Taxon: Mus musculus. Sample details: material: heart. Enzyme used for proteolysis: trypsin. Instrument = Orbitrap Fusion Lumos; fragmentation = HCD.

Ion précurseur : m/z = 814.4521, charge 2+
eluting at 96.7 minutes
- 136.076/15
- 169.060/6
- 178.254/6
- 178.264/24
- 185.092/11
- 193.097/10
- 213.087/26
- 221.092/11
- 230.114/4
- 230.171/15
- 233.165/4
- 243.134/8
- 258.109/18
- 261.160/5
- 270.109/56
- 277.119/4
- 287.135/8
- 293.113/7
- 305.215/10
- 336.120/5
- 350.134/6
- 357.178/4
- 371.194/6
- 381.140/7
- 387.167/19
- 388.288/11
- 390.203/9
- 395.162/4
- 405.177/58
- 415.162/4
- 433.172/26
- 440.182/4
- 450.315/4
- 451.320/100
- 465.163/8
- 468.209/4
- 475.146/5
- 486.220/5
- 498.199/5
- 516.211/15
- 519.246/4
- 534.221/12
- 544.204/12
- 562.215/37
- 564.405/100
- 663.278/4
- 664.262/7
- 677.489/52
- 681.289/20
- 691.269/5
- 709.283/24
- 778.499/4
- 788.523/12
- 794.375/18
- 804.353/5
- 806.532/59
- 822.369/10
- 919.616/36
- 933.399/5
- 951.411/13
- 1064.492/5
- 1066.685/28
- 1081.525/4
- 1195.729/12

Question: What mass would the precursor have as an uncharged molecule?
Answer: The m/z less the proton mass (1.00728), all multiplied by 2, is 1626.890 Da.

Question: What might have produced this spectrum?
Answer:
  ELQAHGADELLK[TMTpro] (prob. 99%)

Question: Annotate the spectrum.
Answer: y1 451.320 | y2 564.405 | y3 677.489 | y4 806.532 | b2 243.134 | b3 371.194 | b8 822.369 | b9 951.411 | y4-18 788.523 | b9-18 933.399 | a8 794.375 | intact tag 305.215